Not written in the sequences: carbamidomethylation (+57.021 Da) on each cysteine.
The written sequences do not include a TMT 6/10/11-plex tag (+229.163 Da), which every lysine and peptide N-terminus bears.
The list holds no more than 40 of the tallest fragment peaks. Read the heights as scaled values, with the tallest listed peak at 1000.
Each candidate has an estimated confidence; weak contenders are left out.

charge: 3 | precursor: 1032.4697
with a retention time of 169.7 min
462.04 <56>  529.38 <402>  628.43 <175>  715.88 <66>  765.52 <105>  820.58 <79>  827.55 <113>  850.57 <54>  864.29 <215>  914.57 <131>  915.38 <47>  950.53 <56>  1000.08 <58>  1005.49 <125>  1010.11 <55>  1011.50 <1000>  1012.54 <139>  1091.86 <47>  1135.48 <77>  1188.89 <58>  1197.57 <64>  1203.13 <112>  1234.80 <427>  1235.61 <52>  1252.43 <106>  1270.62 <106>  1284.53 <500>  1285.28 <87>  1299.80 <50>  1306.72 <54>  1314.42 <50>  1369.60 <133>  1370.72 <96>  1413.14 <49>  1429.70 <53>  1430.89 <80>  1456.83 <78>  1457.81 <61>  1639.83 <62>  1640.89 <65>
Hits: {"MM[Oxidation]YGVSPWGDSPIDFEDSAHVPCPR": "weak, 60%", "M[Oxidation]MYGVSPWGDSPIDFEDSAHVPCPR": "weak, 40%"}
Protein match: Acetyl-CoA carboxylase 1 (ACACA, Q13085) | Position in protein: 478-502 | Protein's organism: Homo sapiens | Observed mass: 3094.387 Da
Annotated peaks, assuming the first: y4 = 529.38; y5 = 628.43; y6 = 765.52; y14^2+ = 820.58; b5 = 827.55; y15^2+ = 864.29; b6 = 914.57; b6 iso1 = 915.38; b7 = 1011.50; b7 iso1 = 1012.54; y19^2+ = 1091.86; b8 = 1197.57; b20^2+ = 1234.80; b21^2+ = 1284.53; b10 = 1369.60; b10 iso1 = 1370.72; y12 = 1429.70; b11 = 1456.83; b11 iso1 = 1457.81; y14 = 1639.83; y14 iso1 = 1640.89

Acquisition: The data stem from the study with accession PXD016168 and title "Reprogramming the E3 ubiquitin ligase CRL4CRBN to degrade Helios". The biological material was derived from Homo sapiens. Sample details: run type: fraction series; strain: Jurkat; material: cells; health: T-cell acute lymphoblastic leukemia cell line; time: 4 hours; tmt channels: vehicle (DMSO) x3, ALV1 1 µM, ALV2 1 µM; fraction: 12. The proteins had been digested by trypsin. Spectra were recorded on Orbitrap Fusion Lumos using CID fragmentation. Fragment masses are of low resolution, good to about 0.5 m/z.